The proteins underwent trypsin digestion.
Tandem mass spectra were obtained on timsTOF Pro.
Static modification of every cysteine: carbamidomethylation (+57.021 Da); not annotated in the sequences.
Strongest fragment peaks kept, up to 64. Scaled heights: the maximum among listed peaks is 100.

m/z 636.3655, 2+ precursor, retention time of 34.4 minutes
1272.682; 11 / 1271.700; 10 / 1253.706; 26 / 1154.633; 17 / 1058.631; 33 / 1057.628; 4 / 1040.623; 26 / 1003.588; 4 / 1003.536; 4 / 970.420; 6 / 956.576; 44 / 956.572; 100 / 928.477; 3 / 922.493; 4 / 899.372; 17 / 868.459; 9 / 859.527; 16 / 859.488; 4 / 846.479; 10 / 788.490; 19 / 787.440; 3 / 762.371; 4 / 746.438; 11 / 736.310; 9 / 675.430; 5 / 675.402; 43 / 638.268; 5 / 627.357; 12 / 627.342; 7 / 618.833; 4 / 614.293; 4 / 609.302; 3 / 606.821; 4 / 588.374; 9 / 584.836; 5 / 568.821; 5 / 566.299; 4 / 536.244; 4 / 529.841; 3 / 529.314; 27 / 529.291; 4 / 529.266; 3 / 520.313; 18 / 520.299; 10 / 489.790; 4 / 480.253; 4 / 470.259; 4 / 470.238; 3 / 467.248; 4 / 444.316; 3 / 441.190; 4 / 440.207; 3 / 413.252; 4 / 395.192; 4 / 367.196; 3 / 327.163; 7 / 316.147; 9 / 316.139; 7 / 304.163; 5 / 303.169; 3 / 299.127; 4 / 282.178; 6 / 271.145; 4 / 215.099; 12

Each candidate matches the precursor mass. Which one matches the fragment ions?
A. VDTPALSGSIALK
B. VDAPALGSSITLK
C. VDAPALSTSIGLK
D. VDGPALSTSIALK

Selected: A, VDTPALSGSIALK. Compare the matched b and y ions: 10 for A, 3 for B, 3 for C and 5 for D.

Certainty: very high, 99%
Fragment assignments:
b2+: 215.10
int. PAL: 282.18
b3+: 316.15
b4-H2O+: 395.19
y4+: 444.32
y11-H2O++: 520.31
y11++: 529.31
y6+: 588.37
parent-H2O++: 627.36
y7+: 675.40
y8+: 788.49
y9+: 859.53
y10+: 956.58
y11+: 1057.63
y12-H2O+: 1154.63